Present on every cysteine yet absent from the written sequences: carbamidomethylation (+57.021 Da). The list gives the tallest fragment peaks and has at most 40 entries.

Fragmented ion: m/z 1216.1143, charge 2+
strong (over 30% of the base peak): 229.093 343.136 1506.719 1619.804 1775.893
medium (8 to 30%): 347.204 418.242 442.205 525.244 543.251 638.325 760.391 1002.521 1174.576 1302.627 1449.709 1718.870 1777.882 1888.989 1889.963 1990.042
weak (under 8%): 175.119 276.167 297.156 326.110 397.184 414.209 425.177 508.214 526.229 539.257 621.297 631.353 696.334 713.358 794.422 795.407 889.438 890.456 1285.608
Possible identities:
1. NNNVTIGVLGFQGDIEENVAATR | 0.99
Elemental formula: C103H167N31O37 | Calculated mass: 2430.2139 Da | Matched intensity: 92% | Precursor neutral mass: 2430.214 Da
Peaks accounted for:
y1: 175.119
y2: 276.167
y3: 347.204
y4: 418.242
y6: 631.353
y7: 760.391
y8: 889.438
y9: 1002.521
y11: 1174.576
y12: 1302.627
y13: 1449.709
y14: 1506.719
y15: 1619.804
y16: 1718.870
y17: 1775.893
y18: 1888.989
y19: 1990.042
b2: 229.093
b3: 343.136
b4: 442.205
b5: 543.251
b7: 713.358
y12-NH3: 1285.608
b3-NH3: 326.110
b4-NH3: 425.177
b5-H2O: 525.244
b5-NH3: 526.229
b6-H2O: 638.325
b7-NH3: 696.334
b8-H2O: 794.422
b8-NH3: 795.407
a4: 414.209

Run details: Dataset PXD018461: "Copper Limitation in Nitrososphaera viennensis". The sample was obtained from Nitrososphaera viennensis EN76. Proteolysis: trypsin. The mass spectrometer was Q Exactive Plus. Fragments with a clear isotope pattern were recalculated as singly charged ions.